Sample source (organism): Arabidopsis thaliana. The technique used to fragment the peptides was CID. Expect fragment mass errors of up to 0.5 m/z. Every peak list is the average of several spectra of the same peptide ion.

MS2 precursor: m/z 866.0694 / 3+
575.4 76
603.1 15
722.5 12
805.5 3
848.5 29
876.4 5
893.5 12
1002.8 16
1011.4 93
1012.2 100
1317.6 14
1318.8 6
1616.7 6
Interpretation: [+42.0106]-M[+15.9949]ISRSY[+79.9663]TNLLDLASGNFPVM[+15.9949]GR (25%) or [+42.0106]-M[+15.9949]IS[+79.9663]RSYTNLLDLASGNFPVM[+15.9949]GR (25%) or [+42.0106]-M[+15.9949]ISRS[+79.9663]YTNLLDLASGNFPVM[+15.9949]GR (20%) or [+42.0106]-M[+15.9949]ISRSYT[+79.9663]NLLDLASGNFPVM[+15.9949]GR (10%) or other (20%)
Protein: Probable alpha,alpha-trehalose-phosphate synthase [UDP-forming] 7 (TPS7, Q9LMI0)
Peak annotations, taking the likeliest candidate: 575.4 = y_5, 722.5 = y_6, 893.5 = y_8, 876.4 = b_6, 603.1 = b_9++, 1317.6 = b_10, 1616.7 = b_13, 1011.4 = b_17++, 1002.8 = b_17-H2O++, 848.5 = a_6